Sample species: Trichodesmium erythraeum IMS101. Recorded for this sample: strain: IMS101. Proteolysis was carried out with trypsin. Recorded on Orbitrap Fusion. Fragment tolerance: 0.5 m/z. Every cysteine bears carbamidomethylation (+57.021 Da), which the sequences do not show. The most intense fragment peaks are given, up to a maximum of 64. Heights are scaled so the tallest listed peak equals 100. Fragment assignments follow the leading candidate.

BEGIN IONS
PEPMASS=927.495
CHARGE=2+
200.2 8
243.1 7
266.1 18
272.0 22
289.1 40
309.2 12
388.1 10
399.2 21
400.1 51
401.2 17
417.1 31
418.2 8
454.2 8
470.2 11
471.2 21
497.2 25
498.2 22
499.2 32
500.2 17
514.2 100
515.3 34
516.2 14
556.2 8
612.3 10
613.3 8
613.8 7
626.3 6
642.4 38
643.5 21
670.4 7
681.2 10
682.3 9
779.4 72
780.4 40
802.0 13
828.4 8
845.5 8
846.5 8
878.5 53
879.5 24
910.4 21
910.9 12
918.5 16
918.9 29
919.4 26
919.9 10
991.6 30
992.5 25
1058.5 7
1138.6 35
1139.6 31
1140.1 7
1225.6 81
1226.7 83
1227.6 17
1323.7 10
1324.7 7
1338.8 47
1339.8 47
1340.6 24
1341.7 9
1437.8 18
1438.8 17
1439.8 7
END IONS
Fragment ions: {"b2-NH3+": 272.0, "b2+": 289.1, "y3-H2O+ or b3-H2O+": 399.2, "b3-NH3+": 400.1, "b3-NH3+ M+1": 401.2, "b3+ or y3+": 417.1, "y4-NH3+": 497.2, "b4-NH3+": 499.2, "y4+": 514.2, "y4+ M+1": 515.3, "b4+": 516.2, "b5-NH3+": 612.3, "y10++": 613.8, "y5+": 642.4, "y5+ M+1": 643.5, "y11++": 670.4, "y6+": 779.4, "y6+ M+1": 780.4, "b7-H2O+": 845.5, "y7+": 878.5, "y7+ M+1": 879.5, "p-H2O++": 918.5, "p-NH3++": 919.4, "y8+": 991.6, "b9-NH3+": 1058.5, "y9+": 1138.6, "y9+ M+1": 1139.6, "y10+": 1225.6, "b11-NH3+": 1323.7, "b11-NH3+ M+1": 1324.7, "y11+": 1338.8, "y11+ M+1": 1339.8, "y12+": 1437.8, "y12+ M+1": 1438.8}
Interpretation: QCQVLSFIVHKPNQR (confidence 99%)
PTMs: only the fixed ones
Calculated monoisotopic mass: 1852.9730 Da
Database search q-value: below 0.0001
Source protein: Ribulose bisphosphate carboxylase small subunit (cbbS, Q10WH8)
Organism: Trichodesmium erythraeum
Precursor neutral mass: 1852.975 Da
Residues the ladder does not order: Q1-C2, P12-R15